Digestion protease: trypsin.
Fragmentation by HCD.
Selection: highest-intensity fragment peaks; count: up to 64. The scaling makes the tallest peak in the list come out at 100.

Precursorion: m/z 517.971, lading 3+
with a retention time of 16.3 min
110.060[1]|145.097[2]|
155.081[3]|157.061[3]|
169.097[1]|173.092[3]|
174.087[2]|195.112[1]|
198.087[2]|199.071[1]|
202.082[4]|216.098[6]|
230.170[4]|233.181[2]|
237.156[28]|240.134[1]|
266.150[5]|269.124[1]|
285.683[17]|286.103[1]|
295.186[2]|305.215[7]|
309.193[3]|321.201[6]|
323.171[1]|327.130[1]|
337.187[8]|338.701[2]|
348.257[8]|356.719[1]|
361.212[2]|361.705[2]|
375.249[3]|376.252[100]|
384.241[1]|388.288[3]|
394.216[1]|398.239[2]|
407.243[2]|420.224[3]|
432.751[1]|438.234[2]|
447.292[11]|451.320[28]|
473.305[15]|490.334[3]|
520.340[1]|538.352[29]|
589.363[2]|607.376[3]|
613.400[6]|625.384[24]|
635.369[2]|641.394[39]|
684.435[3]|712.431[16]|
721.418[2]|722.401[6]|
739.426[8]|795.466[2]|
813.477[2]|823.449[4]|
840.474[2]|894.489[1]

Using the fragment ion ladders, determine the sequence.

The neutral mass of the precursor (m/z 517.971, 3+) is 1550.891 Da.

y ions, from the C-terminus, starting at water plus a proton (19.018):
y1 451.320: +432.302 = K(+304.21)
y2 538.352: +87.032 = S
y3 625.384: +87.032 = S
y4 739.426: +114.042 = N
y5 840.474: +101.048 = T
Interval from the last y ion to the full peptide (MH+): 711.42 = a gap (residues unknown)

Reading from the N-terminal end, the b series starts at a proton (1.007):
b1 376.252: +375.245 = A with the terminal +304.21
b2 473.305: +97.053 = P
b4 641.394: +168.089 = a mass that would fit A + P
b5 712.431: +71.037 = A
b6 813.477: +101.046 = T

The steps fix [TMTpro]-AP(168.089 Da)ATNSSK[TMTpro], where a mass stands for residues that they leave open.

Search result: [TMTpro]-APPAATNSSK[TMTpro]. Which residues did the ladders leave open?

PA weighs 168.090, for the gap of 168.089.
The peptide's calculated mass is 1550.891 Da.

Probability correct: 0.99
Fragment ions: b1 376.252, b4 641.394, y2 538.352, y1 451.320, y3 625.384, b5 712.431, b2 473.305, y4 739.426, internal PPAA 337.187, a1 348.257, cleaved tag 305.215, y4-NH3 722.401, a4 613.400, internal TN 216.098, internal PPA 266.150, y5-NH3 823.449, internal NS 202.082, internal AT 173.092, a5 684.435, y3-H2O 607.376, internal AT-H2O 155.081, internal NS-CO 174.087, internal PPAAT 438.234, b6-H2O 795.466, b6 813.477, internal AT-CO 145.097, y4-H2O 721.418, y5 840.474, y4-NH3++ 361.705, y4-H2O++ 361.212, internal TN-H2O 198.087, y2-H2O 520.340, y6-NH3 894.489, internal PAA 240.134, internal PP 195.112, internal PA 169.097